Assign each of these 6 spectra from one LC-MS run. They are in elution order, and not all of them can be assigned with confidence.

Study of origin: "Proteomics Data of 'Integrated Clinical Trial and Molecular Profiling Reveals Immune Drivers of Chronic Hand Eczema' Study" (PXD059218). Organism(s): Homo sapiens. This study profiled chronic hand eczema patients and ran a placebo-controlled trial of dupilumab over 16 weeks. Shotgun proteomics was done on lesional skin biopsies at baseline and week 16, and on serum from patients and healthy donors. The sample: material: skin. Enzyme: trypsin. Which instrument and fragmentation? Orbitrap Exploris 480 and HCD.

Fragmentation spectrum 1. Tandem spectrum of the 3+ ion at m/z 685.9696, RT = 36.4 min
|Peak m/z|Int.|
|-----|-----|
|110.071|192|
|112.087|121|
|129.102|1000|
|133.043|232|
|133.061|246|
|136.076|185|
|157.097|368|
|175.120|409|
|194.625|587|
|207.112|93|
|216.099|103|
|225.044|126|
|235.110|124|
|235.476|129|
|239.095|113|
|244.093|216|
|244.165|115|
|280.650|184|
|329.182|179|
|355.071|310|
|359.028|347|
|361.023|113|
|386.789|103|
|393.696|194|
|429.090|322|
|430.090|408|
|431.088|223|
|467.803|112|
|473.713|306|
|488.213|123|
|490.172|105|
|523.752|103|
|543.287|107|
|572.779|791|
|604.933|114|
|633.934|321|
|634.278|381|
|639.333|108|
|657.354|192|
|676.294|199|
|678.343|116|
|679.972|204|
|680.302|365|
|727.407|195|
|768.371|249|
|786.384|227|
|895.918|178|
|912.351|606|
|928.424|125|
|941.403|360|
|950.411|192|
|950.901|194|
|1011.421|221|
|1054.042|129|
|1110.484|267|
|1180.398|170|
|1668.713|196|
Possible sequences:
* GVSGSC[+57.0215]NIDVVC[+57.0215]PEGDGRR and a sodium ion in place of a proton (+21.982 Da), position not fixed by the fragments (confidence 0.90)
Protein match: Protease 1 (P15636)
Protein positions: 206-224
Observed mass: 2054.887 Da
Peak assignments: 129.10 = a(2), 572.78 = y(10)^2+, 912.35 = b(9), 194.63 = y(3)^2+, 175.12 = y(1), 157.10 = b(2), 680.30 = precursor-NH3^3+, 941.40 = b(18)^2+, 473.71 = y(8)^2+, 1110.48 = b(11), 768.37 = y(7)-H2O, 133.04 = C(cam) immonium, 786.38 = y(7), 1011.42 = b(10), 679.97 = precursor-H2O^3+, 1668.71 = y(14), 393.70 = y(7)^2+, 950.41 = y(17)^2+, 280.65 = y(5)^2+, 928.42 = y(8)-H2O, 112.09 = R-NH3 immonium, 604.93 = y(16)^3+

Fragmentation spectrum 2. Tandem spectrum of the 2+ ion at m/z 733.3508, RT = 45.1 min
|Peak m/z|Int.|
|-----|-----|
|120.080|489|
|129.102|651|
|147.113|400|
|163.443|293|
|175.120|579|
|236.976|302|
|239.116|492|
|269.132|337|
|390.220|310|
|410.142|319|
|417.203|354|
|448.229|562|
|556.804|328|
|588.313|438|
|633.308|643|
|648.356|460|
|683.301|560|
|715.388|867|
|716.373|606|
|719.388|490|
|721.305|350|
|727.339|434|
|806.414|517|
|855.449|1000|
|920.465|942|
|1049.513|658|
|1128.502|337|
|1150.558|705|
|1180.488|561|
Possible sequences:
* SDITENSATVSWR (confidence 0.99)
Protein match: Tenascin (TNC, P24821)
Protein positions: 1719-1731
Observed mass: 1464.687 Da
Peak assignments: 920.47 = y(8), 1150.56 = y(10), 1049.51 = y(9), 175.12 = y(1), 448.23 = y(3), 806.41 = y(7), 719.39 = y(6), 648.36 = y(5), 417.20 = b(4)

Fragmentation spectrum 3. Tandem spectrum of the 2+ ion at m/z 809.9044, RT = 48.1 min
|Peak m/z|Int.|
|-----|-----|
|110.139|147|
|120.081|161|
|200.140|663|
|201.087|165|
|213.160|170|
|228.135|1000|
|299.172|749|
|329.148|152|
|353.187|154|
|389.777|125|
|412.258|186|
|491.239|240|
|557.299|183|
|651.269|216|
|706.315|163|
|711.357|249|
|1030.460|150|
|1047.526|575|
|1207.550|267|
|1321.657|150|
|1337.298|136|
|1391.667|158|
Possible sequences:
* NLALC[+57.0215]PANHAPLQEA (confidence 0.90)
Protein match: Junction plakoglobin (JUP, P14923)
Protein positions: 507-521
Observed mass: 1617.794 Da
Peak assignments: 228.14 = b(2), 299.17 = b(3), 200.14 = a(2), 1047.53 = y(10), 1207.55 = y(11), 491.24 = internal PANHA, 412.26 = b(4), 557.30 = y(5), 201.09 = y(2)-H2O, 1391.67 = y(13), 329.15 = y(3)-H2O

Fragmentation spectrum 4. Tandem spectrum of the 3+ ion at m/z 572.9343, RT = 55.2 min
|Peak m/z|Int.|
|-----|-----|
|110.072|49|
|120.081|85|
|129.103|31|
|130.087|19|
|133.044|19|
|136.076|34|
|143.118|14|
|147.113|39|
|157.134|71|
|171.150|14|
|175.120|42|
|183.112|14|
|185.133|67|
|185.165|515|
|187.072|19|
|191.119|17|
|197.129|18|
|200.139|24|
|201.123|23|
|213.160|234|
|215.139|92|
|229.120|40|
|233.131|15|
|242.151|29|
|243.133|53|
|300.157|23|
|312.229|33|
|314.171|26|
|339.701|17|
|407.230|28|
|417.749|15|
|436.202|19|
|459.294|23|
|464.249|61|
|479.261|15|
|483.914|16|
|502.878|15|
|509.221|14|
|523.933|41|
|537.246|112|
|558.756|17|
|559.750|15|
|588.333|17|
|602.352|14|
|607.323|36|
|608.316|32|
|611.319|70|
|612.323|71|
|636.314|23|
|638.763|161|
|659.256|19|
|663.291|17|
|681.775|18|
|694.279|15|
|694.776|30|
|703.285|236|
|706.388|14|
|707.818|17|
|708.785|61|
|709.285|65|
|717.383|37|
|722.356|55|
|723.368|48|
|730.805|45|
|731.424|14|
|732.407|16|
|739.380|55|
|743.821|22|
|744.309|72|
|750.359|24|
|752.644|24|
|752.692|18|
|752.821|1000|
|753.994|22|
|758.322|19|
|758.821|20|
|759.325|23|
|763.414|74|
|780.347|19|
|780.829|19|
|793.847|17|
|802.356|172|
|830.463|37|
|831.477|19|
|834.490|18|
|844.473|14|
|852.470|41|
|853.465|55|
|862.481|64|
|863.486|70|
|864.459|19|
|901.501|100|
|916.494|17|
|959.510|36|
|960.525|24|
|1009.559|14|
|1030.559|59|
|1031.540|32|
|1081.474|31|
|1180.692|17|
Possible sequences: unassigned
Observed mass: 1715.781 Da

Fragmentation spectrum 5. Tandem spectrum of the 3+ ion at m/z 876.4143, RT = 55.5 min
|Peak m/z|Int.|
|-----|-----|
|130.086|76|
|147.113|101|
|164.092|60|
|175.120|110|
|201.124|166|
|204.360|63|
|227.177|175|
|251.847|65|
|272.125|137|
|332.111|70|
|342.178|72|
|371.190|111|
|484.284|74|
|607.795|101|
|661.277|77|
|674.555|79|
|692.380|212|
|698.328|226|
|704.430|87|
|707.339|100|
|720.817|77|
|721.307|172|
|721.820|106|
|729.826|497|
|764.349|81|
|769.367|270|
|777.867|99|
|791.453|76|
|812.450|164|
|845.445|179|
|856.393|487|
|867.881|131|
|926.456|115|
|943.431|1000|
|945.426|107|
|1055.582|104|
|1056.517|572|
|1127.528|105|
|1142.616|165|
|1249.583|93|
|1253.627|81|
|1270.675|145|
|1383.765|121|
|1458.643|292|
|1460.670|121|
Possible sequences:
* LLTSHTGN[+0.9840]TSNSEDILSSAC[+57.0215]YTVR (confidence 0.70)
* LLTSHTGNTSN[+0.9840]SEDILSSAC[+57.0215]YTVR (confidence 0.10)
Observed mass: 2626.221 Da
Peak assignments for the leading candidate: 943.43 = y(8), 1056.52 = y(9), 729.83 = b(14)^2+, 856.39 = y(7), 1458.64 = b(14), 769.37 = y(6), 698.33 = y(5), 692.38 = b(7)-H2O, 227.18 = b(2), 721.31 = b(14)-NH3^2+, 201.12 = internal LS, 926.46 = b(9), 175.12 = y(1), 1127.53 = b(11), 607.80 = b(12)^2+, 707.34 = y(12)^2+, 720.82 = b(14)-H2O^2+, 332.11 = internal SED

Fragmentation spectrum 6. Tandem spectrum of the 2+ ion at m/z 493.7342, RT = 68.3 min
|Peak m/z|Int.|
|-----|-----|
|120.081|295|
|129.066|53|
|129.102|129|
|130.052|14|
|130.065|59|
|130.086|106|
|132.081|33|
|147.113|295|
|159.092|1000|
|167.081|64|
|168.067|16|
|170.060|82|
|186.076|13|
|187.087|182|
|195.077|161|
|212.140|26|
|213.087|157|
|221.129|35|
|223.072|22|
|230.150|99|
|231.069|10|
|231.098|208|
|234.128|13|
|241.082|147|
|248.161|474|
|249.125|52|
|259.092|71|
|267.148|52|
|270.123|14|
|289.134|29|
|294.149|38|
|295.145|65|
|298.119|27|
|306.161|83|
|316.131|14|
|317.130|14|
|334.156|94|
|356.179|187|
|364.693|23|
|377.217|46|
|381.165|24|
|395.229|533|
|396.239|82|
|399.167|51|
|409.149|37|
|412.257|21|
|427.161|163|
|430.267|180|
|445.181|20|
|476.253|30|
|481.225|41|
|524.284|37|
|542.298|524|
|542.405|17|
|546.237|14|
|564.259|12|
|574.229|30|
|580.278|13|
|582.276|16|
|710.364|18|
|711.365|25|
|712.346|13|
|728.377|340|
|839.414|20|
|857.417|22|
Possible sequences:
* EEWFFTK (confidence 0.99)
Protein match: Keratin, type I cytoskeletal 14 (KRT14, P02533)
Protein positions: 303-309
Observed mass: 985.454 Da
Peak assignments: 159.09 = W immonium, 395.23 = y(3), 542.30 = y(4), 248.16 = y(2), 728.38 = y(5), 120.08 = F immonium, 147.11 = y(1), 231.10 = a(2), 356.18 = y(5)-NH3^2+, 427.16 = b(3)-H2O, 241.08 = b(2)-H2O, 129.10 = y(1)-H2O, 130.09 = y(1)-NH3, 230.15 = y(2)-H2O, 334.16 = internal WF, 306.16 = internal WF-CO, 259.09 = b(2), 295.15 = internal FF, 249.13 = internal FT, 267.15 = internal FF-CO, 377.22 = y(3)-H2O, 481.23 = internal WFF, 524.28 = y(4)-H2O, 221.13 = internal FT-CO, 574.23 = b(4)-H2O, 298.12 = internal EW-H2O, 364.69 = y(5)^2+, 857.42 = y(6), 839.41 = y(6)-H2O, 710.36 = y(5)-H2O, 582.28 = internal WFFT, 316.13 = internal EW